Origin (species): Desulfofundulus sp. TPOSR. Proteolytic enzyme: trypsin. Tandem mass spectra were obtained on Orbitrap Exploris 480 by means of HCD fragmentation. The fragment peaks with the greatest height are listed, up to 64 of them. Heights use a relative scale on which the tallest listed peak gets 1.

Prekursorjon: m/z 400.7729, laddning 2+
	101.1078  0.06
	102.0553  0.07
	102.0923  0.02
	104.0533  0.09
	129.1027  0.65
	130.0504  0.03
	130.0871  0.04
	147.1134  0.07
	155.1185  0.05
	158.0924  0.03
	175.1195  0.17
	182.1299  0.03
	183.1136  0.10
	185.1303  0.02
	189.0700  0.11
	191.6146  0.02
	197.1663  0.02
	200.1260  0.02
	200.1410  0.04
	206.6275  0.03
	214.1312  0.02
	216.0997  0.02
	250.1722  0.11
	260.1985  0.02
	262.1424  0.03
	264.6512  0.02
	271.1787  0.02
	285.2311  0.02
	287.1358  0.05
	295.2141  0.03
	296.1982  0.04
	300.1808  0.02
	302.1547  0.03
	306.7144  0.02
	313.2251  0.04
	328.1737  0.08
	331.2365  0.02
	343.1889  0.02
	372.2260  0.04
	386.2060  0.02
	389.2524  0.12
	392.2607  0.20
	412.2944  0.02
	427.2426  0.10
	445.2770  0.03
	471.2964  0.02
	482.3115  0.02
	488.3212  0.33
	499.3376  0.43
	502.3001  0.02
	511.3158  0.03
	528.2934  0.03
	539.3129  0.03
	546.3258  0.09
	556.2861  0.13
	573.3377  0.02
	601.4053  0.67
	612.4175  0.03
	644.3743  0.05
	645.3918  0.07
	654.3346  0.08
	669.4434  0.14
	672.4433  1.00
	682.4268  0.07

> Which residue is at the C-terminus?
Arginine, R.

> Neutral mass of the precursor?
Multiplying (m/z − 1.00728) by 2 gives a neutral mass of 799.531 Da.

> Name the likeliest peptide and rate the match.
KAIVTLR
Assignment confidence: confident

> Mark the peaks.
672.4433	y6
601.4053	y5
488.3212	y4
392.2607	precursor-17^2
175.1195	y1
389.2524	y3
183.1136	b2-17
101.1078	a1
200.1410	b2
313.2251	b3
296.1982	b3-17
372.2260	y3-17
182.1299	b2-18
158.0924	y1-17
295.2141	b3-18
471.2964	y4-17
271.1787	y2-17
185.1303	AI internal
412.2944	b4
285.2311	a3
Probable second peptide in the scan: GRNVEVTNALK [z=3] - y1 147.1134, b2 214.1312, y2 260.1985, b3 328.1737, y3 331.2365, b4 427.2426, y4 445.2770, y5 546.3258, b5 556.2861, y6 645.3918